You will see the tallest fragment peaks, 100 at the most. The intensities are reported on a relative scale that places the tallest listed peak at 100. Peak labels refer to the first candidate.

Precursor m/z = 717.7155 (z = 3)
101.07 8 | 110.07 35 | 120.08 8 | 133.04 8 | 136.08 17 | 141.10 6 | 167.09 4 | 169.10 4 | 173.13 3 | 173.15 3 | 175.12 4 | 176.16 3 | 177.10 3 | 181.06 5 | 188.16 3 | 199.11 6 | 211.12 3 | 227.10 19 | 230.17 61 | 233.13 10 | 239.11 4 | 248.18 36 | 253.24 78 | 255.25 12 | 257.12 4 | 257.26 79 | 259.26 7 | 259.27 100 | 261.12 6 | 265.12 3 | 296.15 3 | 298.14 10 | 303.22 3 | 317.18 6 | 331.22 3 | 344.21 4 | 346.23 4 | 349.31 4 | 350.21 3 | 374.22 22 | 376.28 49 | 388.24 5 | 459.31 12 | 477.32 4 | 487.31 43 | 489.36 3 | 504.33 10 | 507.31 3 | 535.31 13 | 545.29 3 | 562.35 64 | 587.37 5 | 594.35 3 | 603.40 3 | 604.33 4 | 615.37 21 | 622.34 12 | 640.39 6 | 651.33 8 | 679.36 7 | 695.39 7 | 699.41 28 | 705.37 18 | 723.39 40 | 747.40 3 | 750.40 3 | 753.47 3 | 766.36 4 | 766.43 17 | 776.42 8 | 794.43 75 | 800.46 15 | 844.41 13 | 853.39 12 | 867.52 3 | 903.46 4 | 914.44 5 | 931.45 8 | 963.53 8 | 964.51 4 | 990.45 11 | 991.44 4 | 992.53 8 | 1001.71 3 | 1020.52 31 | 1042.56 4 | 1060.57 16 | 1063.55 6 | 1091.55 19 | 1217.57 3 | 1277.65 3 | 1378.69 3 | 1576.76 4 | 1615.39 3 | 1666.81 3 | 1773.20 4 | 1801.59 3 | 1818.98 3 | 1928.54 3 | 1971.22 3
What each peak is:
y1	376.28
y2	562.35
y3	699.41
y3(2+)	350.21
y4	800.46
y5	963.53
y6	1060.57
y9(2+)	679.36
b1	331.22
b2	388.24
b3	535.31
b4	622.34
b5	723.39
b6	794.43
b8	1020.52
b9	1091.55
y6-H2O	1042.56
b4-H2O	604.33
b5-H2O	705.37
b6-H2O	776.42
a1	303.22
a3	507.31
a4	594.35
a5	695.39
a6	766.43
a8	992.53
internal APE	298.14
imm. H	110.07
imm. F	120.08
imm. Y	136.08
intact tag	230.17
Possible peptides:
#1 (tmt)-TGFSTAPEAPYTHWK(tmt) (very strong, 99%)
Modified residues: a TMT 6/10/11-plex tag on the N-terminus and a TMT 6/10/11-plex tag on K15
Formula: C95[13C]8H149N21[15N]2O27
Theoretical neutral mass: 2150.1202 Da
Error: +2.1 ppm
Intensity explained: 46%
Cleavages seen: 13 of 14
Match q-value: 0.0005
From protein: type I protein arginine methyltransferase (MGAL_10B094014, A0A8B6E7Z6)
Residues: 284-298
Measured neutral mass: 2150.125 Da

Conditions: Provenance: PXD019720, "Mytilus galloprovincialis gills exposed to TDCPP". Source organism: Mytilus galloprovincialis. Sample conditions: run type: fraction series; material: gills; mixed conditions: control, solvent control (acetone) and TDCPP 10 µg/L at 7 and 28 days; extract: high pH reversed-phase peptide fraction; fraction: fraction 6. The peptides come from proteins digested with trypsin. Acquisition instrument: LTQ Orbitrap Elite.